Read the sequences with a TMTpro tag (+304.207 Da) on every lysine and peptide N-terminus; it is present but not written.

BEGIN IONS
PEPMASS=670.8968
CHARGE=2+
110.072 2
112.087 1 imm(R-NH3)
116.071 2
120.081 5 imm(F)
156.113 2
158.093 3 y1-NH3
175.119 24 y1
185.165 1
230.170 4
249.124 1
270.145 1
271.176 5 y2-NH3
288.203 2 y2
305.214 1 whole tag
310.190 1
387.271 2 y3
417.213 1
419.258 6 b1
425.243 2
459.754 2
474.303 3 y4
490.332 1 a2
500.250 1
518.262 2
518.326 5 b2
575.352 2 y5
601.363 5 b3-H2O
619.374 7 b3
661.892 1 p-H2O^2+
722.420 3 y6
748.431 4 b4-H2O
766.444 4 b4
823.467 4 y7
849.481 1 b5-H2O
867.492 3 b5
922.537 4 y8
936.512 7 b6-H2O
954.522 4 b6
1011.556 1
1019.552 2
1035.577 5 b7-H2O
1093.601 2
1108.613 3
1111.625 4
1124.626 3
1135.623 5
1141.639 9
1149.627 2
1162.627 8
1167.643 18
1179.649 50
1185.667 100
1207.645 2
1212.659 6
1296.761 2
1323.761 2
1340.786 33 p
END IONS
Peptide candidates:
1. NVTFTSVIR (firm, 99%)
Calculated mass: 1339.7784 Da
Precursor mass error: +0.5 ppm
Explained intensity: 38%
Backbone bonds with an ion: 8 of 8
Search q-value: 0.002
Protein's organism: Homo sapiens
Precursor neutral mass: 1339.779 Da
Residues whose order the peaks leave open: none

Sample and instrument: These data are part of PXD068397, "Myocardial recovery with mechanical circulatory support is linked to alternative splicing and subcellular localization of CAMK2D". organism=Homo sapiens. Digestion: trypsin. MS instrument: Q Exactive HF-X. The software merged each recognised isotope cluster into one peak at charge 1.